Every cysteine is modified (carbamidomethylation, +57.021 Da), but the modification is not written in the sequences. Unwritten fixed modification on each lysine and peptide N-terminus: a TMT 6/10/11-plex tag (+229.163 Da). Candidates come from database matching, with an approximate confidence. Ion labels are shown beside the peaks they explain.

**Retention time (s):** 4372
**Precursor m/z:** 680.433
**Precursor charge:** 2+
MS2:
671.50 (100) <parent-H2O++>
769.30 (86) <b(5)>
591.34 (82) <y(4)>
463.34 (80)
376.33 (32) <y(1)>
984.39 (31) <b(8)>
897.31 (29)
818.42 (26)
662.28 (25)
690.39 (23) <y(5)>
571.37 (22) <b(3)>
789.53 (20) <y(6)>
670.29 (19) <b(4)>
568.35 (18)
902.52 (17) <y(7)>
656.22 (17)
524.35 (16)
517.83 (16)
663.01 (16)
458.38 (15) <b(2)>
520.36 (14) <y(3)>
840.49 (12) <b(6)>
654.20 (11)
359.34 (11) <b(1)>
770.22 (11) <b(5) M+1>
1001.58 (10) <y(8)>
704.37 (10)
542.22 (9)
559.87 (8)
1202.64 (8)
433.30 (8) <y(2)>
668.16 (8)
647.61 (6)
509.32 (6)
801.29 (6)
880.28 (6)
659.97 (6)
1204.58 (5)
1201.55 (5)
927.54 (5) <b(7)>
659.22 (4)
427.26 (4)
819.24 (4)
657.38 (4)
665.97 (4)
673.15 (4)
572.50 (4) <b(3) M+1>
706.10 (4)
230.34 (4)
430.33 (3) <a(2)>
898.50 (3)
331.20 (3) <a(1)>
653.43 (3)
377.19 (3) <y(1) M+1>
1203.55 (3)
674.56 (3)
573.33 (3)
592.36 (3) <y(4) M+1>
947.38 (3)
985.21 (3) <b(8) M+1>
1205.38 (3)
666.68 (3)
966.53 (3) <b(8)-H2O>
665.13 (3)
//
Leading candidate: EVIVVASGK - 0.99
Molecular formula: C56[13C]8H112N12[15N]2O17
Monoisotopic mass: 1358.8539 Da
Share of listed intensity explained: 58%
From protein: Iron-sulfur cluster transfer protein NUBPL (Nubpl, Q9CWD8)
Location: 68-76
Organism: Mus musculus
Order taken from the database: none

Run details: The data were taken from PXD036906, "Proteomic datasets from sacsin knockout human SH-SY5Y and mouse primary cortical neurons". Sample: Mus musculus. The protein sample was treated with trypsin for digestion. Which fragmentation method? CID. Fragment m/z values are accurate only to about 0.5.